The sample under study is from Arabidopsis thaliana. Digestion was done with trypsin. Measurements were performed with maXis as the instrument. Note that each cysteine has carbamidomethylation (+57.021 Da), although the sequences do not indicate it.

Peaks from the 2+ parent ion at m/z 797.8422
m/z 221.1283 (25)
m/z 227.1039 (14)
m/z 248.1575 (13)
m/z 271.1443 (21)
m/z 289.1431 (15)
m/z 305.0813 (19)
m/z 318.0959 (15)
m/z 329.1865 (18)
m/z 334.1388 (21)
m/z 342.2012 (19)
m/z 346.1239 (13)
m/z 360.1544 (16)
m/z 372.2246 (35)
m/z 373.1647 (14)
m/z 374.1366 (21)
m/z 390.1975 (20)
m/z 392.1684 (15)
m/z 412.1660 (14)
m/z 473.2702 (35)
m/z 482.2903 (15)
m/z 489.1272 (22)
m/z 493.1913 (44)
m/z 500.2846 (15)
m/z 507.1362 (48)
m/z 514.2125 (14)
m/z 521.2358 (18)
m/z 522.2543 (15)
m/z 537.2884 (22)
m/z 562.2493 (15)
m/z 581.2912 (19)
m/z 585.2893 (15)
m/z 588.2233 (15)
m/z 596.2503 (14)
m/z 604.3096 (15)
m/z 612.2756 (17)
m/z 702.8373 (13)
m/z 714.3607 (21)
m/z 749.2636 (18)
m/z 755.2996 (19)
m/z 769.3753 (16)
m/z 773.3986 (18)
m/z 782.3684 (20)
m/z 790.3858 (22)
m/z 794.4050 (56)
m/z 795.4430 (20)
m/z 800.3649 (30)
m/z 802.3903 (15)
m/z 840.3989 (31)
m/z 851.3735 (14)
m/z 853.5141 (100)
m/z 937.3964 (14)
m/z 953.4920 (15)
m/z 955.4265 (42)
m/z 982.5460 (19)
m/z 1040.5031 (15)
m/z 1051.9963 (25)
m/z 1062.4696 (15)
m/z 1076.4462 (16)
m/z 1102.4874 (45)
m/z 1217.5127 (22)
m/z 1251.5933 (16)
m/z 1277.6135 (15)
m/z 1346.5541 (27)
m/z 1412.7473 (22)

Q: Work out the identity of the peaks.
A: y3 (390.20), y4 (521.24), y7 (840.40), y8 (955.43), y9 (1102.49), y10 (1217.51), y11 (1346.55), b4 (493.19), y8-H2O (937.40), b3-H2O (360.15), a2 (221.13), internal TED (346.12)

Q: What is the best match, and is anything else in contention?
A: FTEDFDFTAMNEK [99%]

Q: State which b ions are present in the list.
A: b4.